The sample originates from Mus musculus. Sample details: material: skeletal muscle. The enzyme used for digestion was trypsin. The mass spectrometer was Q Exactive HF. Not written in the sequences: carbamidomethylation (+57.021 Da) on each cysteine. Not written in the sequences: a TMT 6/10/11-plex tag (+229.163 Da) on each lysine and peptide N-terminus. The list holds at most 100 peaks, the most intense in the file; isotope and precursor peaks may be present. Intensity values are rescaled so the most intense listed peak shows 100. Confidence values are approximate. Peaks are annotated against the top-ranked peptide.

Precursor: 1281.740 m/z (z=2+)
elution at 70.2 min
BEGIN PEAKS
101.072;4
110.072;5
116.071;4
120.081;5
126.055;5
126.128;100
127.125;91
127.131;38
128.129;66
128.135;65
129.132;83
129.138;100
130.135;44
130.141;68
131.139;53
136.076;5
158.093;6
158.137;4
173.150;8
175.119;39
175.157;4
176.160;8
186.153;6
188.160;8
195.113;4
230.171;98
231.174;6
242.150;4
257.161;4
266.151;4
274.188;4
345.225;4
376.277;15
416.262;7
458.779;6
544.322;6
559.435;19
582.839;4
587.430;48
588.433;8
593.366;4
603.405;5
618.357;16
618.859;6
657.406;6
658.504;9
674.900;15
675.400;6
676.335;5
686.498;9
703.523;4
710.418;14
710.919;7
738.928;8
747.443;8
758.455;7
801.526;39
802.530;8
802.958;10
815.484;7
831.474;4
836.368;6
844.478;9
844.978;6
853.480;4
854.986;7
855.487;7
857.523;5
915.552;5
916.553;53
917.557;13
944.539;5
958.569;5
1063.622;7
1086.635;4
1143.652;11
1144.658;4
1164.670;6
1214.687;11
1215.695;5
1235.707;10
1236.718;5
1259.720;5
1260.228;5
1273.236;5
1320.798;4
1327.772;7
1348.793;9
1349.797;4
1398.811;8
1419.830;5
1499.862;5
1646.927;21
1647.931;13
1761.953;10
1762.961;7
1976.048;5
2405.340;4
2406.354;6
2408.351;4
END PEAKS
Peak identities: 175.119 -> y1 +R, 274.188 -> y2 +V, 345.225 -> y3 +A, 416.262 -> y4 +A, 544.322 -> y5 +Q, 657.406 -> y6 +L, 758.455 -> y7 +T, 857.523 -> y8 +V, 958.569 -> y9 +T, 1086.635 -> y10 +Q, 1143.652 -> y11 +G, 1214.687 -> y12 +A, 1327.772 -> y13 +L, 1398.811 -> y14 +A, 1499.862 -> y15 +T, 1646.927 -> y16 +F, 1761.953 -> y17 +D, 1976.048 -> y19 +VD, 587.430 -> b1 +K, 686.498 -> b2 +V, 801.526 -> b3 +D, 916.553 -> b4 +D, 1063.622 -> b5 +F, 1164.670 -> b6 +T, 1235.707 -> b7 +A, 1348.793 -> b8 +L, 1419.830 -> b9 +A, 738.928 -> b10++ +G, 802.958 -> b11++ +Q, 853.480 -> b12++ +T, 158.093 -> y1-NH3, 257.161 -> y2-NH3, 844.478 -> b12-H2O++, 944.539 -> b14-H2O++, 559.435 -> a1, 658.504 -> a2, 1320.798 -> a8, 1273.236 -> precursor-NH3++, 242.150 -> LQ internal, 101.072 -> imm Q, 120.081 -> imm F, 230.171 -> cleaved tag, 126.128 -> reporter ion, 127.125 -> reporter ion, 127.131 -> reporter ion, 128.129 -> reporter ion, 128.135 -> reporter ion, 129.132 -> reporter ion, 129.138 -> reporter ion, 130.135 -> reporter ion, 130.141 -> reporter ion, 131.139 -> reporter ion, 231.174 -> cleaved tag M+1, 588.433 -> b1 M+1, 802.530 -> b3 M+1, 844.978 -> b12-H2O++ M+1, 917.557 -> b4 M+1, 1144.658 -> y11 M+1, 1215.695 -> y12 M+1, 1236.718 -> b7 M+1, 1349.797 -> b8 M+1, 1647.931 -> y16 M+1, 1762.961 -> y17 M+1
Peptide call: KVDDFTALAGQTVTLQAAVR
Match confidence: 99%
Next best: n/a
Mods: only the fixed ones
Formula: C108[13C]8H194N28[15N]2O34
Calculated mass: 2561.4583 Da
Intensity explained: 85%
Bond coverage: 19 of 19
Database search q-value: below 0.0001
Protein match: Titin (Ttn, A2ASS6)
Location: 4817-4836
Organism: Mus musculus